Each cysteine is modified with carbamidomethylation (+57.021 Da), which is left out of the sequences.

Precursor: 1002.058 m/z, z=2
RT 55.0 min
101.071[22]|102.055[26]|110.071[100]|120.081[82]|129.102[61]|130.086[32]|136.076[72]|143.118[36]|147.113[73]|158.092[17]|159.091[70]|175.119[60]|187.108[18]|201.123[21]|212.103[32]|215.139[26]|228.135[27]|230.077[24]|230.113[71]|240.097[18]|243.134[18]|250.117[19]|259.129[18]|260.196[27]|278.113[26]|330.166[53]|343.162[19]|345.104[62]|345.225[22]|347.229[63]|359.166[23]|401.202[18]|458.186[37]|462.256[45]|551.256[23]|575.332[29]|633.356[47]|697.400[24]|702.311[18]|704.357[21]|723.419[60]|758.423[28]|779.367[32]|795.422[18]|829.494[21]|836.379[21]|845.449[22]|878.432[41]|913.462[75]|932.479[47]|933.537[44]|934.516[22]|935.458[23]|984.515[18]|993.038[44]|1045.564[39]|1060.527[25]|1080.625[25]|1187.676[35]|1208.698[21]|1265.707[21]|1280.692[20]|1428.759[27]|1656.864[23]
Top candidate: RPINLEPIFQGYIDSLK
Probability correct: 0.90
Modified residues: none | Matched intensity: 39% | From protein: Keratin, type II cytoskeletal 2 epidermal (KRT2, P35908) | Position in protein: 221-237 | Residues whose order the peaks leave open: R1-E6, P7-I8
Matched peaks: y1 (147.113); y2 (260.196); y3 (347.229); y4 (462.256); y5 (575.332); y7 (795.422); y11 (1280.692); b6 (723.419); b8 (933.537); b9 (1080.625); b10 (1208.698); b11 (1265.707); b11²⁺ (633.356); b12 (1428.759); b14 (1656.864); y1-H2O (129.102); y1-NH3 (130.086); precursor-H2O²⁺ (993.038); imm(Q) (101.071); imm(E) (102.055); imm(F) (120.081); imm(Y) (136.076)

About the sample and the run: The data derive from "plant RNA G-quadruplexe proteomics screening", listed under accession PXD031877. Sampled organism(s): Arabidopsis thaliana. Biotin-RNA bound to streptavidin beads, pull-down from 7-day-old seedling lysate, elution by boiling in SDS loading buffer, SDS-PAGE, LC-MS/MS (Q Exactive HF-X), spectral counting. Sample details: material: 7-day-old seedling lysate. Proteolytic enzyme: trypsin. Instrument of acquisition: Q Exactive HF-X.